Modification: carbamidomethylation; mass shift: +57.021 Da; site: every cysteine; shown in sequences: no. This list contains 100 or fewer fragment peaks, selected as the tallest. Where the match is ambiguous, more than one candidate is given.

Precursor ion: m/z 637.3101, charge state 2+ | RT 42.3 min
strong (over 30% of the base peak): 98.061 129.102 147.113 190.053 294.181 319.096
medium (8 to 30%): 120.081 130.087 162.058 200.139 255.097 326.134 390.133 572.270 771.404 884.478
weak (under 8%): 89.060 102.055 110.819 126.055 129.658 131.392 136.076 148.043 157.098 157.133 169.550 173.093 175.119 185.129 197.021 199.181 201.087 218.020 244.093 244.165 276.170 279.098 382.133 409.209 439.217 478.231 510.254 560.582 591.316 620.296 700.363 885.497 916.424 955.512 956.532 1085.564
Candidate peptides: {"[+42.0106]-M[+15.9949]EAIAKYDFK": "near certain"}
Calculated mass: 1272.6060 Da | Precursor error: -0.3 ppm | Bonds covered: 9 of 9 | Protein: Growth factor receptor-bound protein 2 (GRB2, P62993) | Residues the ladder does not order: none
Peak assignments: 190.053 (b1); 129.102 (y1-H2O); 294.181 (y2); 147.113 (y1); 319.096 (b2); 390.133 (b3); 771.404 (y6); 326.134 (b3-CH4SO); 255.097 (b2-CH4SO); 130.087 (y1-NH3); 884.478 (y7); 120.081 (immonium F); 572.270 (y4); 200.139 (int AK); 162.058 (a1); 409.209 (y3); 276.170 (y2-H2O); 201.087 (int EA); 700.363 (y5); 439.217 (b4-CH4SO); 478.231 (int AKYD); 157.133 (int AI-CO); 136.076 (immonium Y); 102.055 (immonium E); 955.512 (y8); 185.129 (int AI); 279.098 (int YD); 173.093 (int EA-CO); 510.254 (b5-CH4SO)

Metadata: The sample was taken from Homo sapiens. Proteolysis: trypsin. Acquired with HCD fragmentation.